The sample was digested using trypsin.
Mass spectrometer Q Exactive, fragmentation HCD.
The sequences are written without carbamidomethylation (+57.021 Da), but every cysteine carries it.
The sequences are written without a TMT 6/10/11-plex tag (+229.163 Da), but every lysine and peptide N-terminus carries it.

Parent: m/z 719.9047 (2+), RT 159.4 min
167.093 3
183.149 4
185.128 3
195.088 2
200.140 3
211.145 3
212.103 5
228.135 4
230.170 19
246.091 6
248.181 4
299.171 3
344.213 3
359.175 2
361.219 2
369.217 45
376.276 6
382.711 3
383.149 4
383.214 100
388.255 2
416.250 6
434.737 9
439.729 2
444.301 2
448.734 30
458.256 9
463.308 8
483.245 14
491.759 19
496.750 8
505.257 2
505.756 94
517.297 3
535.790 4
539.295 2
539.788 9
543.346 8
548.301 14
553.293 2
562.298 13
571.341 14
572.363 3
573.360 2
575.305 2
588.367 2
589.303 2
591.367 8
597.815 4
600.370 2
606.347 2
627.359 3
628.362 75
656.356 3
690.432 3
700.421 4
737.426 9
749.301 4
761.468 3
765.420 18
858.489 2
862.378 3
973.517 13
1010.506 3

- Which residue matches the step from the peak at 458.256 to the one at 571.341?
  Gap 113.085: leucine or isoleucine (L/I), residue mass 113.084.

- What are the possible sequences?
  NGGLGHMNIALL
Confidence in the match: very strong, 99%

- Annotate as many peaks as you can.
  167.093: int. GH-CO
185.128: int. IA
195.088: int. GH
200.140: int. NI-CO
228.135: int. NI
230.170: intact tag
246.091: int. MN
299.171: int. NIA
344.213: b1
359.175: int. MNI
383.149: int. HMN
383.214: b6++
434.737: y8++
439.729: b7-H2O++
448.734: b7++
458.256: b3
496.750: b8-H2O++
505.756: b8++
539.788: y11-NH3++
543.346: y5
548.301: y11++
553.293: b9-H2O++
562.298: b9++
571.341: b4
589.303: b10-NH3++
597.815: b10++
600.370: a5
628.362: b5
737.426: a6
765.420: b6
1010.506: b8

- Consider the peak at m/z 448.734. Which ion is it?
  The signal at m/z 448.734 corresponds to b7++, namely the first 7 residues (NGGLGHM), charge 2+.

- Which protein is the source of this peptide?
  Thioredoxin-dependent peroxide reductase, mitochondrial (PRDX3, P30048), residues 150 to 161.